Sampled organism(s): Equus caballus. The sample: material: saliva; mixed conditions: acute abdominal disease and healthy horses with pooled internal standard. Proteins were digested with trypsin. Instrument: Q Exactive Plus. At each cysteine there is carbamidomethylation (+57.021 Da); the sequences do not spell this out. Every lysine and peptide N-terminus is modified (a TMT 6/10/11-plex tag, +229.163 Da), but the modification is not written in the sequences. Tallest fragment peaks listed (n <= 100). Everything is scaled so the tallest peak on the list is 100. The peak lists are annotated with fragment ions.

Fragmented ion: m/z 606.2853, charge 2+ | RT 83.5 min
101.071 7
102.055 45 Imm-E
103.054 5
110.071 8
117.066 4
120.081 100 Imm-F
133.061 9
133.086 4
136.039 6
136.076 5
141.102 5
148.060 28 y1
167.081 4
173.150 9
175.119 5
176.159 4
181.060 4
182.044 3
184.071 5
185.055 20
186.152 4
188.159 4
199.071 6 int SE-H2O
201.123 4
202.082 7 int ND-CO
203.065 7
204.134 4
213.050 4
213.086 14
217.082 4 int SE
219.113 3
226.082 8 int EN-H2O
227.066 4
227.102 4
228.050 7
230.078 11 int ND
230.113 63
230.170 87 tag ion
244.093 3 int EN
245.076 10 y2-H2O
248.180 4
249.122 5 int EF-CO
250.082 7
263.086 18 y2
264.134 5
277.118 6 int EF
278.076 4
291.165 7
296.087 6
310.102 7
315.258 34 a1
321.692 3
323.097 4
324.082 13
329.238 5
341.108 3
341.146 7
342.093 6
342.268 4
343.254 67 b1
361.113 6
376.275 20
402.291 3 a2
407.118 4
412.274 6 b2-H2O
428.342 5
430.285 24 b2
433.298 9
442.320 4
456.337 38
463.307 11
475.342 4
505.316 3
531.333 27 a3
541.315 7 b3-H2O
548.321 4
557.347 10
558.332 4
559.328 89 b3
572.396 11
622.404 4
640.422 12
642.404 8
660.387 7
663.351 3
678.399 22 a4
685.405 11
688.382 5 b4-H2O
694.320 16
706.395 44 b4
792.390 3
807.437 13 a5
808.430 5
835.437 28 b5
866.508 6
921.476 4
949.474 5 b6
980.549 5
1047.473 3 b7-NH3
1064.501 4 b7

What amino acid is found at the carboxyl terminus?
E, that is, glutamate.

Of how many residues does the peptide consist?
Peptide length = 8 residues.

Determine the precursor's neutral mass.
Take the m/z, subtract 1.00728, multiply what remains by 2, and you get 1210.556 Da.

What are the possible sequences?
* ISEFENDE (confident, 99%)

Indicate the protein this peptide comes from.
Major allergen Equ c 1 (Q95182), residues 111 to 118 (other genes whose proteins hold it: 1).

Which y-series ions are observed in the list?
y1 and y2.